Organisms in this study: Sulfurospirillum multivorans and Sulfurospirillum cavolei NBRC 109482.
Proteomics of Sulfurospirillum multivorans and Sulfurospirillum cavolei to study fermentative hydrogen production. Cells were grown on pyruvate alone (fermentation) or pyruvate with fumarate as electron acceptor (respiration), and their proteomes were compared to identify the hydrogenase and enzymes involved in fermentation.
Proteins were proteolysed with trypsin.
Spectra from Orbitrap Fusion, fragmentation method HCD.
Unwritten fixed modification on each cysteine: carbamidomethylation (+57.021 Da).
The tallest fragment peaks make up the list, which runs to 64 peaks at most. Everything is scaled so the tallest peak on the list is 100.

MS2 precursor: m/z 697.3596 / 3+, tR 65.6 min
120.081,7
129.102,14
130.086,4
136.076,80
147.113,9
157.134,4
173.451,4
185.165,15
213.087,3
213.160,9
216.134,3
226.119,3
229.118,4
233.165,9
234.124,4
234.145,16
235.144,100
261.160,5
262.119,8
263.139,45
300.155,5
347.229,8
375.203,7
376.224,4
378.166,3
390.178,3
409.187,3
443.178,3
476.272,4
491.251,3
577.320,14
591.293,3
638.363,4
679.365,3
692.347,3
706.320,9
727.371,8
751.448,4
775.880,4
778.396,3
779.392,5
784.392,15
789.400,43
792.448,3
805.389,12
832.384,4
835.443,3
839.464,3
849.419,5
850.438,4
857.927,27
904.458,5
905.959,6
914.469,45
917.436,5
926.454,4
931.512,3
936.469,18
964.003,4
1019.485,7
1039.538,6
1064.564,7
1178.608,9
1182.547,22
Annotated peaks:
* 120.081 = imm(F)
* 129.102 = y(1)-H2O
* 130.086 = y(1)-NH3
* 136.076 = imm(Y)
* 147.113 = y(1)
* 213.087 = internal PD
* 216.134 = y(2)-H2O
* 233.165 = internal IF-CO
* 234.124 = internal FN-CO
* 234.145 = y(2)
* 235.144 = a(2)
* 261.160 = internal IF
* 262.119 = internal FN
* 263.139 = b(2)
* 347.229 = y(3)
* 375.203 = internal IFN
* 376.224 = b(3)
* 390.178 = internal NFQ
* 409.187 = internal FNF
* 443.178 = internal PDTE
* 476.272 = y(4)
* 577.320 = y(5)
* 692.347 = y(6)
* 727.371 = y(12)^2+
* 775.880 = y(13)-NH3^2+
* 789.400 = y(7)
* 849.419 = y(14)-NH3^2+
* 857.927 = y(14)^2+
* 905.959 = y(15)-NH3^2+
* 914.469 = y(15)^2+
* 936.469 = y(8)
* 964.003 = y(16)^2+
* 1064.564 = y(9)
* 1178.608 = y(10)
Top hit: YVIFNFQNKFPDTELSK - confident
Modified residues: none
Elemental formula: C99H144N22O28
Calculated monoisotopic mass: 2089.0520 Da
Error: +2.4 ppm
Matched intensity: 75%
Bonds covered: 14 of 16
From protein: Response regulator receiver (SMUL_2404, A0AA86E0E5)
Location: 257-273
Measured neutral mass: 2089.057 Da
Likely interfering peptide: IVYDVVDVMEGR, charge 2, m/z 697.85; its peaks: b(2) 213.160, b(4) 491.251, y(5) 591.293, y(6) 706.320, y(7) 805.389, y(8) 904.458, y(9) 1019.485, y(10) 1182.547